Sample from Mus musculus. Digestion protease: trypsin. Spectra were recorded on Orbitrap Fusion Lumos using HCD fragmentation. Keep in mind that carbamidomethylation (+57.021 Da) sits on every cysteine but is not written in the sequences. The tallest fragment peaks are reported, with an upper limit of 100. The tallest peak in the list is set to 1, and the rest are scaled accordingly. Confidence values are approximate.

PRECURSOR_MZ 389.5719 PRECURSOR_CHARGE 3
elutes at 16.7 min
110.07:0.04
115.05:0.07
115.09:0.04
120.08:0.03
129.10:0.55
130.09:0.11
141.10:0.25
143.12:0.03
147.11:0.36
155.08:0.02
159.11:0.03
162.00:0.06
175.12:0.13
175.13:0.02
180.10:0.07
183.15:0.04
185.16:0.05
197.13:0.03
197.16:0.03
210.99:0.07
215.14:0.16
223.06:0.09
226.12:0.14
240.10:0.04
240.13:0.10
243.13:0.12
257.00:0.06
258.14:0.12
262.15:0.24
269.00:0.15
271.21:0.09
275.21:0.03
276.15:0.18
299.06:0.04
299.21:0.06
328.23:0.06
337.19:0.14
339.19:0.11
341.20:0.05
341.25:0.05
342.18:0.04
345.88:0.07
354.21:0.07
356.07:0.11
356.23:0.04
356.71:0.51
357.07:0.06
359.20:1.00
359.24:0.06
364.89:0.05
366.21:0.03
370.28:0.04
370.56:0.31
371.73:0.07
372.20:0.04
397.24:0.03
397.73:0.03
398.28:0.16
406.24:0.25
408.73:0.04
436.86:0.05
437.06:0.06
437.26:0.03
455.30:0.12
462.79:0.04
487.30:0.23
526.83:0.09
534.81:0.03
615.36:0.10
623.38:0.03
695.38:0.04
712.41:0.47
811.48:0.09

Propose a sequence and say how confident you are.
K[GG]IVPQKPSR
Probability: 99%

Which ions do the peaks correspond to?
{"y1": 175.12, "y2": 262.15, "y3": 359.20, "y3(2+)": 180.10, "y4": 487.30, "y5": 615.36, "y6": 712.41, "y6(2+)": 356.71, "y7": 811.48, "y7(2+)": 406.24, "y8(2+)": 462.79, "b2": 356.23, "b3": 455.30, "y3-H2O": 341.20, "y3-NH3": 342.18, "y6-NH3": 695.38, "y7-H2O(2+)": 397.24, "y7-NH3(2+)": 397.73, "a2": 328.23, "internal-VP": 197.13, "internal-PQ": 226.12, "internal-PQK": 354.21}